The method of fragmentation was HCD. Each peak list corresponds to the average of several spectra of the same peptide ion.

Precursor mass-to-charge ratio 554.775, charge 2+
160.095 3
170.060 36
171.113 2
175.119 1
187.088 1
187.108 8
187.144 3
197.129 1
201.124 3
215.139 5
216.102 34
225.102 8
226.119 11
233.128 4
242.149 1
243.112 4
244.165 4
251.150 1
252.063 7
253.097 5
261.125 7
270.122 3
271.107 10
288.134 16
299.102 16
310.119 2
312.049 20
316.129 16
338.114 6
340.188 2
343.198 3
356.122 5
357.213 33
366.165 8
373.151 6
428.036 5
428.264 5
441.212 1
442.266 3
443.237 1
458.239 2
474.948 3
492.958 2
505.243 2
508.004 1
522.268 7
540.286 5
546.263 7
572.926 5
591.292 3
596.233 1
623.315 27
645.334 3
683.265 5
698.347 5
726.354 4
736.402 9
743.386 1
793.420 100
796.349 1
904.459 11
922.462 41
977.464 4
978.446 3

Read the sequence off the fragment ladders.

Precursor at m/z 554.775 and 2+, hence neutral mass 1107.535 Da.

y series, reading in from the C-terminus, initial value water plus a proton (19.018):
y(n) 366.165: +347.147 = a gap, left open
y(n) 522.268: +156.103 = R
y(n) 623.315: +101.047 = T
y(n) 736.402: +113.087 = L/I
y(n) 793.420: +57.018 = G
y(n) 922.462: +129.042 = E
Whole peptide (MH+) minus the last y ion: 186.08 = W

For the b series, read from the N-terminus and start from a proton (1.007):
b2 316.129: +315.122 = a gap that may be E + W (this step gives no order)
b3 373.151: +57.022 = G
b(n) 743.386: +370.235 = a gap, left open
Subtract the last b ion from the whole peptide (MH+, less water): 347.15 = a gap, left open

Result: WEGLTR(347.147 Da), incomplete where a mass is shown. Leu and Ile weigh the same, so both are written L.

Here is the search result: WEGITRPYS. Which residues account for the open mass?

347.147 = PYS (calculated 347.148)
Calculated mass 1107.535 Da; observed 1107.535 Da.

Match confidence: near certain
Interpreted peaks:
  366.17 y(3)
  522.27 y(4)
  623.32 y(5)
  736.40 y(6)
  793.42 y(7)
  922.46 y(8)
  316.13 b(2)
  373.15 b(3)
  743.39 b(6)
  505.24 y(4)-NH3
  904.46 y(8)-H2O
  726.35 b(6)-NH3
  288.13 a(2)
  546.26 precursor-NH3²⁺
  171.11 int GI
  187.14 int IT-CO
  197.13 int IT-H2O
  215.14 int IT
  233.13 int PY-CO
  261.13 int PY
  428.26 int GITR